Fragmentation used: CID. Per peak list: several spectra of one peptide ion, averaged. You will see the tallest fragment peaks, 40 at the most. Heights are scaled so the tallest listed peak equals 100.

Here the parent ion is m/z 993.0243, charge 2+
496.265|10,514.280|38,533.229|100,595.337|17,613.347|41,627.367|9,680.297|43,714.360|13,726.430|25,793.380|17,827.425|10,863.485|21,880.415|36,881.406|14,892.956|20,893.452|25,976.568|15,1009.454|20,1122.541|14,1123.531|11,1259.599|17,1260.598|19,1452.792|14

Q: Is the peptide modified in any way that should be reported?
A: Yes, as follows: carbamidomethylation on C15.

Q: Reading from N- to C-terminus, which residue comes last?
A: Lysine, i.e. K.

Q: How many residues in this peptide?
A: 17 residues in total.

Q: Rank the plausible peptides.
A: TVLEAVIHLESIFPC(+57.02)EK (secure, 99%)

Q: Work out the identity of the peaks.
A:
y4 533.229
y5 680.297
y6 793.380
y7 880.415
y8 1009.454
y9 1122.541
y10 1259.599
y15++ 892.956
b5 514.280
b6 613.347
b7 726.430
b8 863.485
b9 976.568
b13 1452.792
b5-H2O 496.265
b6-H2O 595.337
y7 isotope 881.406
y15++ isotope 893.452
y9 isotope 1123.531
y10 isotope 1260.598

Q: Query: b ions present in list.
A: b5, b6, b7, b8, b9 and b13.

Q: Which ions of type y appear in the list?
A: y4, y5, y6, y7, y8, y9, y10 and y15.